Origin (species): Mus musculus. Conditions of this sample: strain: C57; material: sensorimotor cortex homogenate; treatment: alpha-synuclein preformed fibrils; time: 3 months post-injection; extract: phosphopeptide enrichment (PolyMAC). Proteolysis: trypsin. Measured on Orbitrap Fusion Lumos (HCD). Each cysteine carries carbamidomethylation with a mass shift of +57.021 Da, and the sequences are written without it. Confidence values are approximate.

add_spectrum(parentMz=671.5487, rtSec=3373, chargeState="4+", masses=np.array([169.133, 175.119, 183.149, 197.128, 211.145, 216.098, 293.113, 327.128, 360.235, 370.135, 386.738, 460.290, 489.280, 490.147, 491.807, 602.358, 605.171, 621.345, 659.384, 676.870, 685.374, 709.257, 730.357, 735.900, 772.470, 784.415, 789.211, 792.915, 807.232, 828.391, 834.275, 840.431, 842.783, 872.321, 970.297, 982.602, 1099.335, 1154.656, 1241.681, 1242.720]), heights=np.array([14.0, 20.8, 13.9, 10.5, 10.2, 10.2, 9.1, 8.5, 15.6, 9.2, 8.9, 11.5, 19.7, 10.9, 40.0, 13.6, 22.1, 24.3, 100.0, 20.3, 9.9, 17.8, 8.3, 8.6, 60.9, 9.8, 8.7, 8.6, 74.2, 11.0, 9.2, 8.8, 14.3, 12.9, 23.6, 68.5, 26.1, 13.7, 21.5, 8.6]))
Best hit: HGS(ph)GADSDYENTQSGDPLLGLEGKR
How sure: confident
Alternatives: n/a
Mods: phosphorylation on S3
Molecular formula: C107H168N33O46P
Calculated monoisotopic mass: 2682.1559 Da
Bonds covered: 16 of 24
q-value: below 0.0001
Source protein: ARF GTPase-activating protein GIT1 (Git1, Q68FF6)
Position in protein: 599-623
What each peak is: 659.38 = y(6) | 807.23 = b(8) | 982.60 = y(9) | 772.47 = y(7) | 491.81 = y(9)^2+ | 1099.34 = b(10) | 621.35 = y(12)^2+ | 970.30 = b(9) | 605.17 = b(6) | 1241.68 = y(12) | 175.12 = y(1) | 676.87 = y(13)-NH3^2+ | 489.28 = y(4) | 709.26 = b(8)-H3PO4 | 360.24 = y(3) | 842.78 = b(16)-NH3^2+ | 183.15 = int PL-CO | 1154.66 = y(11) | 602.36 = y(5) | 872.32 = b(9)-H3PO4 | 490.15 = b(5) | 211.15 = int PL | 216.10 = int NT | 685.37 = y(13)^2+ | 784.42 = y(15)-NH3^2+ | 293.11 = int YE | 386.74 = y(7)^2+ | 789.21 = b(8)-H2O | 735.90 = y(14)^2+ | 792.92 = y(15)^2+